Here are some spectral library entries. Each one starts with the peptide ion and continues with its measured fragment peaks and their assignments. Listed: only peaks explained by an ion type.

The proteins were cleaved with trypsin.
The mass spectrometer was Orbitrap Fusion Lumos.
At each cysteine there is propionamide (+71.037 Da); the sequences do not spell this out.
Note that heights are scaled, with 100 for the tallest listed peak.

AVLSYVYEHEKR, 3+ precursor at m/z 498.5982
[136.076,42](immonium Y) [143.118,100](a2) [171.113,44](b2) [175.119,38](y1) [303.215,27](y2)
[431.216,30](y6++) [480.752,31](y7++) [562.284,30](y8++) [569.316,25](y4) [605.797,52](y9++)
[662.338,56](y10++) [698.359,35](y5) [861.421,86](y6) [960.492,27](y7) [1123.556,16](y8)
Certainty: almost certain, 99%